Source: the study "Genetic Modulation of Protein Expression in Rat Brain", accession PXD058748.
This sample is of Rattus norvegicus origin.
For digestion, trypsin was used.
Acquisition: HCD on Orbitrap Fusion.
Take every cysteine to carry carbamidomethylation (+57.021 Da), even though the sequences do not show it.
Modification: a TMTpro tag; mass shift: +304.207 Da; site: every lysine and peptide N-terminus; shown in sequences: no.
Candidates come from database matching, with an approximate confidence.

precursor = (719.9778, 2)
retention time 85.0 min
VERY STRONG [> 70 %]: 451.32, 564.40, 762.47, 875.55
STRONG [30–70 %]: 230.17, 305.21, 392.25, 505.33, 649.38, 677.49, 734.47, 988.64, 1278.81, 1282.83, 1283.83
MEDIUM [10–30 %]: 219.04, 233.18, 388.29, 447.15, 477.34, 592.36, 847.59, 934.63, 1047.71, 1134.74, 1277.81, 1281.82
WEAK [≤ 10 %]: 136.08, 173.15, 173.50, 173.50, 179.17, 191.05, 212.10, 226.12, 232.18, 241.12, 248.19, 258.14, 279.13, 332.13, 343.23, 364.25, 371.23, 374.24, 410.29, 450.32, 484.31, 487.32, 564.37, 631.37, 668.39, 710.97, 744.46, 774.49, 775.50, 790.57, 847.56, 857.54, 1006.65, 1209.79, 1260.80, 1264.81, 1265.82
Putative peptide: SLSGLILK
Certainty: high, 99%
Modified residues: only the fixed ones; Calculated monoisotopic mass: 1437.9416 Da; Share of listed intensity explained: 65%; Backbone bonds with an ion: 7 of 7; Order taken from the database: none
Identified fragments: 258.14 (int LSG), 305.21 (tag ion), 364.25 (a1), 371.23 (int LSGL), 392.25 (b1), 451.32 (y1), 477.34 (a2), 487.32 (b2-H2O), 505.33 (b2), 564.37 (a3), 564.40 (y2), 592.36 (b3), 631.37 (b4-H2O), 649.38 (b4), 677.49 (y3), 710.97 (prec-H2O++), 734.47 (a5), 744.46 (b5-H2O), 762.47 (b5), 790.57 (y4), 847.56 (a6), 847.59 (y5), 857.54 (b6-H2O), 875.55 (b6), 934.63 (y6), 988.64 (b7), 1047.71 (y7)